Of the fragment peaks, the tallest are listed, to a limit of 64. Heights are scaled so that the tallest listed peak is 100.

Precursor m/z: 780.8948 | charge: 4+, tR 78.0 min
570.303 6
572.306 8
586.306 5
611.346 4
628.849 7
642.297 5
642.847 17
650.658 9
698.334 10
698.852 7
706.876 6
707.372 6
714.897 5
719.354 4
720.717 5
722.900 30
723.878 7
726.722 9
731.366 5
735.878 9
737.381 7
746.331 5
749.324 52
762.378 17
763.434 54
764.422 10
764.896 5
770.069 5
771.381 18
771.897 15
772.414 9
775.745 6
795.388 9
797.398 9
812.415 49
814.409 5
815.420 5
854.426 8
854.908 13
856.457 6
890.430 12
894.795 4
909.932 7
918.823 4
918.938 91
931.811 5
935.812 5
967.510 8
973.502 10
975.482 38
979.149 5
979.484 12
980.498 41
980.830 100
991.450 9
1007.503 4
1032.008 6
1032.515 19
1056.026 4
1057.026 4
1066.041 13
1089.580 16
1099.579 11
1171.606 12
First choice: GKPATLEVDM[Oxidation]IIGADGANSRIAKEIDAGEY - 85%
Modified residues: oxidation on M10 | Elemental formula: C133H218N36O48S | Monoisotopic mass: 3119.5445 Da | Precursor error: +1.8 ppm | Intensity explained: 44% | Backbone bonds with an ion: 10 of 29 | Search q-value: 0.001 | Protein match: Geranylgeranyl diphosphate reductase, chloroplastic (CHLRE_01g050950v5, A8HNE8) | Protein positions: 220-249 | Measured neutral mass: 3119.550 Da | Residues the ladder does not order: G1-K2, P3-I11, G16-K23, E24-I25, A27-E29
Annotated peaks:
  586.306 b11(2+)
  642.847 b12(2+)
  650.658 y19(3+)
  706.876 b14(2+)
  707.372 b14(2+)+i
  764.896 parent-CH4SO(4+)
  775.745 b23(3+)
  797.398 y15(2+)
  854.908 y16(2+)
  856.457 b25(3+)
  890.430 y17(2+)
  894.795 b26(3+)
  909.932 y18-H2O(2+)
  918.938 y18(2+)
  975.482 y19(2+)
  979.149 y28(3+)
  979.484 y28(3+)+i
  980.498 b29(3+)
  980.830 b29(3+)+i
  1171.606 b11

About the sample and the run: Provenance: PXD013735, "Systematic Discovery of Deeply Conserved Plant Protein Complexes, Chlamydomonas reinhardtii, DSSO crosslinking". Taxonomy: Chlamydomonas reinhardtii. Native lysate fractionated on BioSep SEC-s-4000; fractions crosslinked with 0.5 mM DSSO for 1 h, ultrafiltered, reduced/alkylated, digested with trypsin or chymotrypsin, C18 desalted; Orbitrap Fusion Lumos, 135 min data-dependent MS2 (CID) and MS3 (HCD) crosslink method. The digest was prepared with chymotrypsin. Acquisition details: instrument Orbitrap Fusion Lumos, fragmentation CID.